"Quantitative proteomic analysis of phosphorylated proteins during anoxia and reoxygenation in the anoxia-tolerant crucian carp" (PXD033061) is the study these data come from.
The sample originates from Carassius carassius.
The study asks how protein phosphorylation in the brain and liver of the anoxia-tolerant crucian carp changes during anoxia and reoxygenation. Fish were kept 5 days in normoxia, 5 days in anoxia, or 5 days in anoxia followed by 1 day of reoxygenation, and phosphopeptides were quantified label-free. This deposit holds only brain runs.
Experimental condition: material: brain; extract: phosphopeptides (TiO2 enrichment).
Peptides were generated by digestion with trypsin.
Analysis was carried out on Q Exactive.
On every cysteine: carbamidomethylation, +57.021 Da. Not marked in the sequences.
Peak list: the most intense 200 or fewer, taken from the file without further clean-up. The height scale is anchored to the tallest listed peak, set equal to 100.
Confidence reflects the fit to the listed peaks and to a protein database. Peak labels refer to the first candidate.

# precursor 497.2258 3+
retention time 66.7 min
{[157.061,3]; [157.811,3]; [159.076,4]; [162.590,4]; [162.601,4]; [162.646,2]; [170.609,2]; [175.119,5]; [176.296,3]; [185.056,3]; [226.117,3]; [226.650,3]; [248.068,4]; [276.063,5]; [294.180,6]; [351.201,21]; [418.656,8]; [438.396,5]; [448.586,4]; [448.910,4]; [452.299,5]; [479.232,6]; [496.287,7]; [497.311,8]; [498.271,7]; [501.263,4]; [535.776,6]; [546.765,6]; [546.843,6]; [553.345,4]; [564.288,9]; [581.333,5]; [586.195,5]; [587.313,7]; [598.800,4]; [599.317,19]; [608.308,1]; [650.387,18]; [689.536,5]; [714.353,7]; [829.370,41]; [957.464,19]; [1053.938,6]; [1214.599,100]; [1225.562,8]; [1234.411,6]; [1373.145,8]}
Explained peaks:
| m/z | ion |
|---|---|
| 294.180 | y2 +FK |
| 351.201 | y3 +G |
| 599.317 | y5 +TF |
| 829.370 | y7 +DD |
| 957.464 | y8 +K |
| 479.232 | y8^2+ |
| 535.776 | y9^2+ +L |
| 564.288 | y10^2+ +G |
| 1214.599 | y11 +S |
| 276.063 | b2 +DC |
| 598.800 | y11-H2O^2+ |
| 248.068 | a2 |
Hits:
- DCSGLKDDTFGFK (confident, 99%)
Monoisotopic mass: 1488.6555 Da
Matched intensity: 57%
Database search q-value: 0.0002
From protein: Sodium/potassium-transporting ATPase subunit beta (LOC113050597, A0A6P6KBA8)
Measured neutral mass: 1488.656 Da